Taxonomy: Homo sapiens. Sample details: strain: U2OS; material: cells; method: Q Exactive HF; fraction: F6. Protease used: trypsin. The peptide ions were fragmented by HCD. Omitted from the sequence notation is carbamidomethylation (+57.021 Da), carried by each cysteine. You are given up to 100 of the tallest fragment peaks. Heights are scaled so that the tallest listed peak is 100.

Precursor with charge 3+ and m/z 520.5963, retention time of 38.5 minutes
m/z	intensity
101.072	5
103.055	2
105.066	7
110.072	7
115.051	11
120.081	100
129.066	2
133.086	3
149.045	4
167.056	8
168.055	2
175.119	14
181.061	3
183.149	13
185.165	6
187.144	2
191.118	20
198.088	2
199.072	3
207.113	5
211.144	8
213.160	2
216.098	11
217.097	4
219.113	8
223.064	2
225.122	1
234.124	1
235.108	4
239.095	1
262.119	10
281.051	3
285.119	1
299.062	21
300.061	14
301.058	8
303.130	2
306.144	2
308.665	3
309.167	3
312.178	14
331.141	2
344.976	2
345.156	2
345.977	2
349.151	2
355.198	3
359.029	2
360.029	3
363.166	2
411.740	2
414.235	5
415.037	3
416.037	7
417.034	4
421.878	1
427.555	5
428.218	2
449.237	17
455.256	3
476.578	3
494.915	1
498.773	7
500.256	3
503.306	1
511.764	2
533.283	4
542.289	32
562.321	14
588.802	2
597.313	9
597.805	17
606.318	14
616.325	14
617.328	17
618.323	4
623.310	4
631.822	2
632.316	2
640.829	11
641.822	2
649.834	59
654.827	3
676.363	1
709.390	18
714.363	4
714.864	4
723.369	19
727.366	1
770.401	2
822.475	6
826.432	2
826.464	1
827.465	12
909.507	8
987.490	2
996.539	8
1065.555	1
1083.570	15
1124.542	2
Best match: [Carbamyl]-AFSQSSSLFLHHR 99%
Mods: carbamylation on the N-terminus | Molecular formula: C69H102N22O20 | Calculated monoisotopic mass: 1558.7641 Da | Precursor mass error: +1.9 ppm | Share of listed intensity explained: 64% | Bond coverage: 12 of 12 | Protein: Zinc finger protein 251 (ZNF251, Q9BRH9) | Organism: Homo sapiens | Order taken from the database: none
Identified fragments:
m/z 120.081: imm F
m/z 649.834: y(11)++
m/z 542.289: y(9)++
m/z 723.369: y(12)++
m/z 709.390: y(5)
m/z 449.237: y(3)
m/z 597.805: y(10)-NH3++
m/z 1083.570: y(9)
m/z 312.178: y(2)
m/z 175.119: y(1)
m/z 606.318: y(10)++
m/z 562.321: y(4)
m/z 216.098: internal-SQ
m/z 115.051: b(1)
m/z 640.829: y(11)-H2O++
m/z 262.119: b(2)
m/z 597.313: y(10)-H2O++
m/z 996.539: y(8)
m/z 909.507: y(7)
m/z 498.773: y(8)++
m/z 110.072: imm H
m/z 822.475: y(6)
m/z 101.072: imm Q
m/z 207.113: internal-FS-CO
m/z 714.864: y(12)-H2O++ M+1
m/z 235.108: internal-FS
m/z 714.363: y(12)-H2O++
m/z 533.283: y(9)-H2O++
m/z 217.097: internal-FS-H2O
m/z 355.198: y(5)++
m/z 455.256: y(7)++
m/z 303.130: internal-SQS
m/z 345.156: internal-FSQ-H2O
m/z 331.141: b(3)-H2O
m/z 198.088: internal-SQ-H2O
m/z 363.166: internal-FSQ
m/z 411.740: y(6)++
m/z 349.151: b(3)
m/z 225.122: y(3)++
m/z 1065.555: y(9)-H2O
m/z 234.124: a(2)
m/z 285.119: internal-SQS-H2O